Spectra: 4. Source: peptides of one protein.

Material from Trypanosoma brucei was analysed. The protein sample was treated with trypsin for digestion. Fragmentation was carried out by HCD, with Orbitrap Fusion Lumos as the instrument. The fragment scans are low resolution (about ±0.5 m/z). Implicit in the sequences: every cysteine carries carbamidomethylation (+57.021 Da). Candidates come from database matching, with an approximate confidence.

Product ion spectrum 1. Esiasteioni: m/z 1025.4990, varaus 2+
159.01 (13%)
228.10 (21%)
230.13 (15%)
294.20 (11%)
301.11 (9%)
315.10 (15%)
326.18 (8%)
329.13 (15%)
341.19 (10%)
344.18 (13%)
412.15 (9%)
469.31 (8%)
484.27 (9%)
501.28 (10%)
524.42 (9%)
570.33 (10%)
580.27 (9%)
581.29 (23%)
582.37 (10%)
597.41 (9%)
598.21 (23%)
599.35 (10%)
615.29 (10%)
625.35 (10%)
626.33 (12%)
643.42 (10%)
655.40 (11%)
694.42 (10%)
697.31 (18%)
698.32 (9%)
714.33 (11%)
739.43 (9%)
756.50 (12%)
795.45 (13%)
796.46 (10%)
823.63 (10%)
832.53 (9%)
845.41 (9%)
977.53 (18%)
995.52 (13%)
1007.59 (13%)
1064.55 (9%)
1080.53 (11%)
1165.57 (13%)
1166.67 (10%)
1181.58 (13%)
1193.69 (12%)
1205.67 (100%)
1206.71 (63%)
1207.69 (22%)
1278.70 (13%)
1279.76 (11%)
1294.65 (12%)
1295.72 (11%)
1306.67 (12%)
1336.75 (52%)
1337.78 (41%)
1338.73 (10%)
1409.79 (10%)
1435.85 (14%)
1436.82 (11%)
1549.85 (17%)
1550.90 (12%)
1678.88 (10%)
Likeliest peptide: GDGAAENVMPLAETLGTEFK
ID confidence: very high, 99%
Lower-ranked matches: -
Explained peaks: b3 (230.13), y2 (294.20), b4 (301.11), a5 (344.18), b6 (501.28), y4 (524.42), y5 (581.29), y5 M+1 (582.37), b7-NH3 (598.21), b7-NH3 M+1 (599.35), b7 (615.29), y6 (694.42), b8-NH3 (697.31), b8-NH3 M+1 (698.32), b8 (714.33), y7 (795.45), b9 (845.41), y9-H2O (977.53), y9 (995.52), y11 (1205.67), y11 M+1 (1206.71), y12 (1336.75), y12 M+1 (1337.78), y13 (1435.85), y13 M+1 (1436.82), y14 (1549.85), y14 M+1 (1550.90), y15 (1678.88)

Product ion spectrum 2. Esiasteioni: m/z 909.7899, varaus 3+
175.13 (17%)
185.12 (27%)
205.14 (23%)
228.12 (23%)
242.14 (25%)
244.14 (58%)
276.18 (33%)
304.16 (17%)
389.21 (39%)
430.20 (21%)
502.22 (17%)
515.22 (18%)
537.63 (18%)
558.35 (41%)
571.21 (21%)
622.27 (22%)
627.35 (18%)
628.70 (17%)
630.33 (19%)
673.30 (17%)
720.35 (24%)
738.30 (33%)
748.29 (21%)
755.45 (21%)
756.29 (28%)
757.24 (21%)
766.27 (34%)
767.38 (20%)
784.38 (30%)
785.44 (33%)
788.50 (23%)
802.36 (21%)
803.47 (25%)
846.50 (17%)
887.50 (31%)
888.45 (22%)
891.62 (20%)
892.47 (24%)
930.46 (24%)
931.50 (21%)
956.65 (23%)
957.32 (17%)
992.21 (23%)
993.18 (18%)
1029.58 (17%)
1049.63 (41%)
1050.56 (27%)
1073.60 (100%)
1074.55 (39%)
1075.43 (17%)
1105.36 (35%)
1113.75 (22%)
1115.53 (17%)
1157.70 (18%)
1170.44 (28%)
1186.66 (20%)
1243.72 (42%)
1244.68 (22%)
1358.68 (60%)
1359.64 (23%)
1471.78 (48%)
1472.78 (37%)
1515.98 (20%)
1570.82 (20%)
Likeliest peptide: LAGM[Oxidation]LQDAGGVQVLDGLGEVDDKGEPK
ID confidence: very high, 99%
Lower-ranked matches: -
Explained peaks: b2 (185.12), b3 (242.14), y2 (244.14), b4 (389.21), y4 (430.20), b5 (502.22), y5 (558.35), y12++ (622.27), b13++ (628.70), b6 (630.33), y6 (673.30), y7 (788.50), y8 (887.50), y8 M+1 (888.45), b10 (930.46), y19++ (956.65), y20++ (992.21), b11 (1029.58), y21++ (1049.63), y10 (1073.60), y10 M+1 (1074.55), y22++ (1113.75), b12 (1157.70), y23++ (1170.44), y11 (1186.66), y12 or y24++ (1243.72), y13 (1358.68), y13 M+1 (1359.64), y14 (1471.78), y14 M+1 (1472.78), y15 (1570.82)

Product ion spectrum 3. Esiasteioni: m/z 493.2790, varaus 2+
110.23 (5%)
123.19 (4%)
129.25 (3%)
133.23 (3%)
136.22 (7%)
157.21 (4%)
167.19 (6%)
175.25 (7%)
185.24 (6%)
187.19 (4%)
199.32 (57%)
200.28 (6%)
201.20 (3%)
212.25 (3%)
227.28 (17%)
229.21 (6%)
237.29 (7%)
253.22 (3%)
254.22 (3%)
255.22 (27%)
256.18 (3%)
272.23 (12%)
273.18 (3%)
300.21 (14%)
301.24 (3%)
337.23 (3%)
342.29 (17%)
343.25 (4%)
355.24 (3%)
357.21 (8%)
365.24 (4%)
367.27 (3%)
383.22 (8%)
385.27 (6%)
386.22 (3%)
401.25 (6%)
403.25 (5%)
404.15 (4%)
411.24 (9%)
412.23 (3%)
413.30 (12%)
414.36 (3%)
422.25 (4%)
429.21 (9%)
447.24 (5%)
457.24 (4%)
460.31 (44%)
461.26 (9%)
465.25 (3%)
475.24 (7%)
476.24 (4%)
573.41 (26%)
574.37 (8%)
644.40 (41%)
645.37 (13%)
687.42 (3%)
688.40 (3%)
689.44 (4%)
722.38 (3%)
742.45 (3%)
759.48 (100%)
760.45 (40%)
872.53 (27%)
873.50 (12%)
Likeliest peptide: ILDALGMPR
ID confidence: very high, 99%
Lower-ranked matches: -
Explained peaks: y1-H2O (157.21), y1 (175.25), a2 (199.32), b2 (227.28), y2-NH3 (255.22), y2 (272.23), b3 (342.29), y3 (403.25), b4 (413.30), b4 M+1 (414.36), y4 (460.31), y4 M+1 (461.26), y5 (573.41), y5 M+1 (574.37), y6 (644.40), y6 M+1 (645.37), y7-NH3 (742.45), y7 (759.48), y7 M+1 (760.45), y8 (872.53), y8 M+1 (873.50)

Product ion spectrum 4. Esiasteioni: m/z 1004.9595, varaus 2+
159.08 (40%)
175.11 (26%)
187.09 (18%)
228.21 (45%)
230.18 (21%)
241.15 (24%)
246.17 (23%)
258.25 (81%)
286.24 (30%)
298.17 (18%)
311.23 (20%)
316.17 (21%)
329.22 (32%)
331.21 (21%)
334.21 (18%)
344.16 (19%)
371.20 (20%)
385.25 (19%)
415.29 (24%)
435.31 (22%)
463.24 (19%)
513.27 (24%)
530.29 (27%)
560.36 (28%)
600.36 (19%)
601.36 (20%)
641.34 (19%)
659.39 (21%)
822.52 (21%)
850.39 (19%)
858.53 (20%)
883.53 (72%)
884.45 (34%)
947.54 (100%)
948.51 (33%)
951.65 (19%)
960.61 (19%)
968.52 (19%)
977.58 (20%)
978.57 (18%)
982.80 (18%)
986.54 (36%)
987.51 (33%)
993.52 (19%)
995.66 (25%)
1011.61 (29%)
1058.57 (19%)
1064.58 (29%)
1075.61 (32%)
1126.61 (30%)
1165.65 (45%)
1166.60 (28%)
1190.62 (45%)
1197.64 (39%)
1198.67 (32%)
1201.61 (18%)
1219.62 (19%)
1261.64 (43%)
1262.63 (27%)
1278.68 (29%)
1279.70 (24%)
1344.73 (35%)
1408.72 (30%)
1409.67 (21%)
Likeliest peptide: WVEDAFADQPSVNDIM[Oxidation]R
ID confidence: very high, 99%
Lower-ranked matches: -
Explained peaks: y1 (175.11), a2 (258.25), b2 (286.24), b3 (415.29), y3 (435.31), b4-NH3 (513.27), b4 (530.29), b5 (601.36), y7 (850.39), y8 (947.54), y8 M+1 (948.51), y9-NH3 (1058.57), y9 (1075.61), y10 (1190.62), y11 (1261.64), y11 M+1 (1262.63), y12 (1408.72), y12 M+1 (1409.67)

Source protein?
Enoyl-CoA hydratase/isomerase domain-containing protein (Tb11.01.1910, Q383R4).

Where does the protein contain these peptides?
WVEDAFADQPSVNDIMR (551-567), ILDALGMPR (728-736), GDGAAENVMPLAETLGTEFK (824-843), LAGMLQDAGGVQVLDGLGEVDDKGEPK (955-981).

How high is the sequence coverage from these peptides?
73/1211 residues (6%).